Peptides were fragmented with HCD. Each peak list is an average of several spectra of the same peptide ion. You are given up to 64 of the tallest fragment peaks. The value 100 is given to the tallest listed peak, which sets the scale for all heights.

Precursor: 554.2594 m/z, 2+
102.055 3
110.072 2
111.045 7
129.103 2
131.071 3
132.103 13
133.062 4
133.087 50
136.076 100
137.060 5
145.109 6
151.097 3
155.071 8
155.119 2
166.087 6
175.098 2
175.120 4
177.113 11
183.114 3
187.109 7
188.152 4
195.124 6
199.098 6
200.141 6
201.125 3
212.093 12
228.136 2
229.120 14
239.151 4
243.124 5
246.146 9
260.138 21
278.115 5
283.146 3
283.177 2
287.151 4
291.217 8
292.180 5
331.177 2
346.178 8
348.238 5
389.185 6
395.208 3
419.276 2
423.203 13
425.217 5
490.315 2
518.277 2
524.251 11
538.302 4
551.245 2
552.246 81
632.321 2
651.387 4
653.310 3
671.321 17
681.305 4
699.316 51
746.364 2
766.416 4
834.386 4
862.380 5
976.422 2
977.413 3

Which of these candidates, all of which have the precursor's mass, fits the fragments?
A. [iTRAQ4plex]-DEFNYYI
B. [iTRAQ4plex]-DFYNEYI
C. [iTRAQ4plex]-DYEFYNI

C = [iTRAQ4plex]-DYEFYNI. b and y ion matches: 4 for A, 3 for B and 8 for C.

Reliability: 99%
Interpreted peaks:
102.06	imm. E
132.10	y1
136.08	imm. Y
145.11	cleaved tag
228.14	y2-H2O
229.12	y2-NH3
246.15	y2
260.14	b1
278.12	int YN
395.21	a2
423.20	b2
524.25	a3
552.25	b3
671.32	a4
681.31	b4-H2O
699.32	b4
834.39	a5
862.38	b5
976.42	b6